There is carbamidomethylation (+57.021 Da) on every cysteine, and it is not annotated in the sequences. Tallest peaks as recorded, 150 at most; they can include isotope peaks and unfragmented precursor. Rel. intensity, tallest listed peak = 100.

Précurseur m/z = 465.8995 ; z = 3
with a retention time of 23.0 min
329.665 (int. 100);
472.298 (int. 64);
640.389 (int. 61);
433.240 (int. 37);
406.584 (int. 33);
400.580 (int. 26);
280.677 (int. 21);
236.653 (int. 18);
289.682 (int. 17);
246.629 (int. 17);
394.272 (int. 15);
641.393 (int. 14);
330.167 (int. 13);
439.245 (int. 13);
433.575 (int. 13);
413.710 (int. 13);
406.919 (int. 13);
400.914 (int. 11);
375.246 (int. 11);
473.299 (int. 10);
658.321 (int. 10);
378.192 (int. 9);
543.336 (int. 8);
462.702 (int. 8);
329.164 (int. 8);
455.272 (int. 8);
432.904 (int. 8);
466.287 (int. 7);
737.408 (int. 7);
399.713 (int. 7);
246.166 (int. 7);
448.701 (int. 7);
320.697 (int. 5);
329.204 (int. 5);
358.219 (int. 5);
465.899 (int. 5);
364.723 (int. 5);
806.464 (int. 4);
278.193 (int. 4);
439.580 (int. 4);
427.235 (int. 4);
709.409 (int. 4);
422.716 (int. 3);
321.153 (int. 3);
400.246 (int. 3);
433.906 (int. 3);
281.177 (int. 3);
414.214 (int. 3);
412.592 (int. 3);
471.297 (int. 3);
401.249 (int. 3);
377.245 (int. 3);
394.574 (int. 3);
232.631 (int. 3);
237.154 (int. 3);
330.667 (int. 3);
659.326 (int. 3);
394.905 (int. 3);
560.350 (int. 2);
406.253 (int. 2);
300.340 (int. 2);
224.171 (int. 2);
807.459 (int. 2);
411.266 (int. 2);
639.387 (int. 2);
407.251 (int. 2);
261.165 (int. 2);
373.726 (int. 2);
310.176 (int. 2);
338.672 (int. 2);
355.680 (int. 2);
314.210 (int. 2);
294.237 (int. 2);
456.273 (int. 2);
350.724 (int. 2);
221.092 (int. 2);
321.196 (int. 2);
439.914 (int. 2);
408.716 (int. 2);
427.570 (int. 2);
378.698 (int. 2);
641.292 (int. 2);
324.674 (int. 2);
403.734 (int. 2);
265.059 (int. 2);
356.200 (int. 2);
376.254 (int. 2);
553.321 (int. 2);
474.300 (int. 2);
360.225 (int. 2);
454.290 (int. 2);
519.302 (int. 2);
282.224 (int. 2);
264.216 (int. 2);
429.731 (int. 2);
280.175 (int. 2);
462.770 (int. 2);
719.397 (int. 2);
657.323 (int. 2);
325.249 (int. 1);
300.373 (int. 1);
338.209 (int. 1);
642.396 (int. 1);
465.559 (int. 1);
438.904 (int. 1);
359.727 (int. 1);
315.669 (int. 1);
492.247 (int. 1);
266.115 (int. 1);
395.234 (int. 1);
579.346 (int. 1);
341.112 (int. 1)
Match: R(+6)R(+6)S(ph)PS(ph)PAPPPR(+6), 99%
Molecular formula: C34[13C]18H90N20O20P2
Monoisotopic mass: 1394.6719 Da
Mass error: +3.4 ppm
Cleavages seen: 7 of 10
From protein: Serine/arginine repetitive matrix protein 1 (SRRM1, Q8IYB3)
Position in protein: 558-568
Species: Homo sapiens
Order taken from the database: P4-S5, P10-R11
Peak assignments: y2 (278.193), y3 (375.246), y4 (472.298), y4^2 (236.653), y5 (543.336), y6 (640.389), y6^2 (320.697), b2 (325.249), b3 (492.247), b3^2 (246.629), b7^2 (462.702), y2-17 (261.165), y3-17 (358.219), y4-18 (454.290), y4-17 (455.272), y7-98 (709.409), y8-98 (806.464), y8-98^2 (403.734), b3-98 (394.272), b4-98^2 (246.166), b5-98 (658.321), b5-98^2 (329.665), b6-98^2 (378.192), b7-98^2 (413.710), prec-98^3 (433.240), prec^3 (465.899), int. S(ph)P (265.059), y4^2 isotope (237.154), y6^2 isotope (321.196), b5-98^2 isotope (330.167), b5-98^2 2nd isotope (330.667), b7-98^2 isotope (414.214), prec-98^3 isotope (433.575), prec-98^3 2nd isotope (433.906), y4-17 isotope (456.273), y4 isotope (473.299), y4 2nd isotope (474.300), y6 isotope (641.393), y6 2nd isotope (642.396), b5-98 isotope (659.326)

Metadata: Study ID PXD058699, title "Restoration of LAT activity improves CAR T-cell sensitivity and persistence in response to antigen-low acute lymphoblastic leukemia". Origin (species): Homo sapiens. The sample: strain: Jurkat (CD22BBz CAR clone) co-incubated with NALM6; material: cells; time: 15 min co-incubation; extract: phosphopeptides (TiO2 and Fe-NTA enrichment); fraction: high pH fraction 11. The enzyme used for digestion was trypsin. Which instrument and fragmentation? Q Exactive HF-X and HCD.